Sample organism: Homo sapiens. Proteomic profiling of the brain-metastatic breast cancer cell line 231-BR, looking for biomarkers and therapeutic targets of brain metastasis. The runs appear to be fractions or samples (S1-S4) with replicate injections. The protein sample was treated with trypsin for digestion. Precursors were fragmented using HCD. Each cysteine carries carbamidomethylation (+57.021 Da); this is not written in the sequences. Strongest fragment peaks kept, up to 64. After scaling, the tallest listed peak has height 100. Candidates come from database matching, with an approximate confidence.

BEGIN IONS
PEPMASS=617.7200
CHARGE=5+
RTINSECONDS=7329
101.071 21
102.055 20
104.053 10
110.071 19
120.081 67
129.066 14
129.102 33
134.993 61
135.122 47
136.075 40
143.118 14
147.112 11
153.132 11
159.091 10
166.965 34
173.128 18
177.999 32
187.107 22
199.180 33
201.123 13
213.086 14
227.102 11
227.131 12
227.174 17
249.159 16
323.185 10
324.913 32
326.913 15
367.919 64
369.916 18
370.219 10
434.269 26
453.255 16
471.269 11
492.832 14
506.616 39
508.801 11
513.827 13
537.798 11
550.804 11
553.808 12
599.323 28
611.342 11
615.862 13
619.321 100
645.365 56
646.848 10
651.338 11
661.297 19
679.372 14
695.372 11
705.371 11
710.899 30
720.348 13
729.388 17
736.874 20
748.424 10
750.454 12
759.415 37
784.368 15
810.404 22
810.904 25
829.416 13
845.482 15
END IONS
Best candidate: RAAATQPDAKDTPDEPWAFPAREFLRK, fairly confident
Modified residues: none; Chemical formula: C138H210N40O41; Matched intensity: 27%; Bond coverage: 7 of 26; Species: Homo sapiens; Precursor neutral mass: 3083.564 Da; Residues the ladder does not order: R1-A4, P7-E15, W17-F19, P20-R26
Fragment ions:
y1: 147.112
y8^2: 508.801
y11^2: 710.899
y12^2: 759.415
y12^3: 506.616
y21^3: 829.416
b4: 370.219
b5: 471.269
b6: 599.323
b15^2: 784.368
y1-H2O: 129.102
b5-H2O: 453.255
b5-H2O^2: 227.131
imm. Q: 101.071
imm. E: 102.055
imm. F: 120.081
imm. W: 159.091